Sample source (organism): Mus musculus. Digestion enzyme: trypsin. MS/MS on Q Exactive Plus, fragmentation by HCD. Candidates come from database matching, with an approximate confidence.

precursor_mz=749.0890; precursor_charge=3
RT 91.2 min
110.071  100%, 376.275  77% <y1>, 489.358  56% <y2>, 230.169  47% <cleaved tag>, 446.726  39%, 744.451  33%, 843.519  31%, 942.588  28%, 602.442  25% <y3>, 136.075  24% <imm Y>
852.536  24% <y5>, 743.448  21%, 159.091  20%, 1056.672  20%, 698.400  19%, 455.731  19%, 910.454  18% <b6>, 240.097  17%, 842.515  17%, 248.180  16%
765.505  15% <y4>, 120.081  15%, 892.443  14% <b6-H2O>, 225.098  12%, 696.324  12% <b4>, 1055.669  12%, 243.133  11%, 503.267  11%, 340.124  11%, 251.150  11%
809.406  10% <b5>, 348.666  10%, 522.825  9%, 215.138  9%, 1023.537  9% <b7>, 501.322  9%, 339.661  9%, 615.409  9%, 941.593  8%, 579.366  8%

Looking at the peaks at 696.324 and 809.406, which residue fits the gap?
The two peaks differ by 113.082; this matches leucine or isoleucine (L/I), residue mass 113.084.

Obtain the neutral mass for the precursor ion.
That works out to 2244.245 Da: (m/z − 1.00728) × 3.

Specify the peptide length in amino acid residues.
The peptide has 15 residues.

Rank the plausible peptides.
(tmt)-AM(ox)TM(ox)LTIEQLSYLLK(tmt) (almost certain)

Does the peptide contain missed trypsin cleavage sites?
None present.

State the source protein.
Protein kinase C binding protein 1 (Zmynd8, Q80Y82), residues 169 to 183.

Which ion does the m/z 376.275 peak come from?
That's y1 at m/z 376.275, in other words the last residue (K), charge 1+.